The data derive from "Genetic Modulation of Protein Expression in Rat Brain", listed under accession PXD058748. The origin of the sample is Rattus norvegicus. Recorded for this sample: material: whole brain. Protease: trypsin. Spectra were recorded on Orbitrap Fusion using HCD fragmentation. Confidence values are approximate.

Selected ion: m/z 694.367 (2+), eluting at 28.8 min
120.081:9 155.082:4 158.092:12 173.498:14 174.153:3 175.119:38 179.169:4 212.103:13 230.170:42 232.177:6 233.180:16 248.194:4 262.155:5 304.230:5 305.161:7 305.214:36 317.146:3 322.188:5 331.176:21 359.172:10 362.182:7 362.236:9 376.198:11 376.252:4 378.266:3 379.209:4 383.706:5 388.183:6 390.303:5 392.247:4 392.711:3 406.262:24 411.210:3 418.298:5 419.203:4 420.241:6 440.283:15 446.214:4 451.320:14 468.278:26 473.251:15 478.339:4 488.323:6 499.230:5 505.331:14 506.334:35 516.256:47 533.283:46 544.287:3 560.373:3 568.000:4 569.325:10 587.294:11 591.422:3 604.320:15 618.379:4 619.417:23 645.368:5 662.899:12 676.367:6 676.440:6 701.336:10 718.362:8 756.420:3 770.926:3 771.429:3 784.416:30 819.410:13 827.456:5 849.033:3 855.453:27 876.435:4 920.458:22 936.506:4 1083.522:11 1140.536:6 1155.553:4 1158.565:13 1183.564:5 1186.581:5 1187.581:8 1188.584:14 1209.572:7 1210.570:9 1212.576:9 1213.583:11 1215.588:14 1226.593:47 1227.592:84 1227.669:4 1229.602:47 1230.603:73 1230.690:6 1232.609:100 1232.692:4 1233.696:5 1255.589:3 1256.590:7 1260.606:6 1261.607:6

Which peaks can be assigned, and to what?
imm. F = 120.081, y1-NH3 = 158.092, y1 = 175.119, int PGG = 212.103, y2-NH3 = 305.161, intact tag = 305.214, int TTN = 317.146, y2 = 322.188, int PGGF = 359.172, y3-NH3 = 362.182, y3 = 379.209, int TTNA = 388.183, y4-NH3 = 419.203, a1 = 440.283, b1 = 468.278, y5-NH3 = 516.256, y5 = 533.283, b2 = 569.325, y6-NH3 = 587.294, y6 = 604.320, y7-NH3 = 701.336, y7 = 718.362, a4 = 756.420, b4 = 784.416, y8 = 819.410, a5 = 827.456, b5 = 855.453, y9 = 920.458

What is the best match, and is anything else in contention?
(+304.21)-YTTNAPGGFR
Probability correct: 99%
Could also be: nothing close